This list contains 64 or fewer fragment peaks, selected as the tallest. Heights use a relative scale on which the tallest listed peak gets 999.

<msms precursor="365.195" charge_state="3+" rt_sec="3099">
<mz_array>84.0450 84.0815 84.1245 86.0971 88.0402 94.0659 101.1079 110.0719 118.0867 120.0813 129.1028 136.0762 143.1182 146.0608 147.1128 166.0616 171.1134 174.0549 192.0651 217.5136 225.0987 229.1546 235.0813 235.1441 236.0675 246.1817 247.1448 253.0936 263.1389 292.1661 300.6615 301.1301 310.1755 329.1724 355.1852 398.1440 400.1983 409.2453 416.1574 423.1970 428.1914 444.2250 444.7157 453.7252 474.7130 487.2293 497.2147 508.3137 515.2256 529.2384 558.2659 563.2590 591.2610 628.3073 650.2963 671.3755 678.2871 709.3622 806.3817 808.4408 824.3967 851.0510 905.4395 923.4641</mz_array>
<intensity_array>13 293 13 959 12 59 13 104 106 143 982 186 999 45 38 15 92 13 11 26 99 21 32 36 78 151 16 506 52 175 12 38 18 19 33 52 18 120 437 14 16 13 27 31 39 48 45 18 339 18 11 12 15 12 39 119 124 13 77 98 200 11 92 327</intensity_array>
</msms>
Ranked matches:
#1 GLDHYVYKV 0.75
#2 DHYVYKVGI 0.25
More than one peptide fits the precursor and some of the fragments.
Measured neutral mass: 1092.563 Da
Matched peaks (best match):
  118.09 y1
  246.18 y2
  409.25 y3
  508.31 y4
  671.38 y5
  808.44 y6
  923.46 y7
  171.11 b2
  423.20 b4
  229.15 y2-17
  453.73 y7-17^2+
  143.12 a2
  225.10 int DH-28
  235.14 int YV-28
  253.09 int DH
  263.14 int YV
  292.17 int YK
  301.13 int HY
  400.20 int HYV
  416.16 int DHY
  515.23 int DHYV
  529.24 int LDHY
  563.26 int HYVY
  84.08 imm. K-17
  86.10 imm. L/I
  88.04 imm. D
  101.11 imm. K
  110.07 imm. H
  136.08 imm. Y

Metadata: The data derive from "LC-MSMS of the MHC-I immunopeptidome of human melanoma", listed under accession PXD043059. Sample origin: Homo sapiens. Conditions of this sample: extract: MHC class I immunoprecipitated peptides. The peptides were not produced by a protease digestion step. Recorded on orbitrap.